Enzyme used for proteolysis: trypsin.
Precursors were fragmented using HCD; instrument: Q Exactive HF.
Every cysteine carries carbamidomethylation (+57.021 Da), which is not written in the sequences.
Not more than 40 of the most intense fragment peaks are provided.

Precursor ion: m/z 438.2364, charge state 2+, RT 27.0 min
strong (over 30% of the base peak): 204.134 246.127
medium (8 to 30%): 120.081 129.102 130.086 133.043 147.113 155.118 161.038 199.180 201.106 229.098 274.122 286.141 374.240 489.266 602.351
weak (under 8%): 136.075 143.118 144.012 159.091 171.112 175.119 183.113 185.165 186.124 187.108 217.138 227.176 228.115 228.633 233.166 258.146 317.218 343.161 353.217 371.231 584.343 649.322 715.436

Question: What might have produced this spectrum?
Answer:
1. CILN(+0.98)GLGK | 0.99

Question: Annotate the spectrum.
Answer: y1 = 147.113 | y2 = 204.134 | y3 = 317.218 | y4 = 374.240 | y5 = 489.266 | y6 = 602.351 | y7 = 715.436 | b2 = 274.122 | y1-18 = 129.102 | y1-17 = 130.086 | y2-18 = 186.124 | y2-17 = 187.108 | a1 = 133.043 | a2 = 246.127 | internal GL-28 = 143.118 | internal GL = 171.112 | internal IL-28 = 199.180 | internal IL = 227.176 | internal LN(+0.98)G = 286.141 | internal N(+0.98)GLG = 343.161

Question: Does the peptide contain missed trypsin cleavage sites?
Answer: No missed cleavages.

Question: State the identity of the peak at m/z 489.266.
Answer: m/z: 489.266 | Ion: y5 | Description: the last 5 residues (NGLGK), charge 1+

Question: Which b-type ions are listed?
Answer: b2.

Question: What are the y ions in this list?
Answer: y1, y2, y3, y4, y5, y6 and y7.